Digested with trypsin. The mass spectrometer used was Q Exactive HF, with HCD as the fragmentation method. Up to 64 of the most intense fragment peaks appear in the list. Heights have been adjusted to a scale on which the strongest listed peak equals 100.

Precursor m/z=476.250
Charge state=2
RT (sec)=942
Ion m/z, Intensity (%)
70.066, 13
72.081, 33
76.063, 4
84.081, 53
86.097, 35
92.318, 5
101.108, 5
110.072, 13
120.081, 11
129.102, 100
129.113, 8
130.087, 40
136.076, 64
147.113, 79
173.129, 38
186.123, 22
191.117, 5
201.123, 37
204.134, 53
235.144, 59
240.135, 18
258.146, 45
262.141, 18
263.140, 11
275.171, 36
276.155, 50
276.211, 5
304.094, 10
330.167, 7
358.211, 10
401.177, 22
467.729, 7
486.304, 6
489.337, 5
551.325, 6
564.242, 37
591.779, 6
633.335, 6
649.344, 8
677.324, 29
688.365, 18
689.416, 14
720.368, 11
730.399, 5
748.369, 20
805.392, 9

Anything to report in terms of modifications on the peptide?
No.

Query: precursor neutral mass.
Computed: 950.485 Da. Method: (m/z − 1.00728) × 2.

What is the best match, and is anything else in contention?
REDYIAGK (99%)

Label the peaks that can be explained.
84.081 is K-NH3 immonium, 86.097 is L/I immonium, 101.108 is K immonium, 129.102 is y1-H2O, 129.113 is a1, 130.087 is y1-NH3, 136.076 is Y immonium, 147.113 is y1, 186.123 is y2-H2O, 204.134 is y2, 258.146 is y3-NH3, 275.171 is y3, 330.167 is b5-H2O 2+, 401.177 is b3, 467.729 is prec-NH3 2+, 551.325 is y5, 564.242 is b4, 677.324 is b5, 720.368 is a6, 748.369 is b6, 805.392 is b7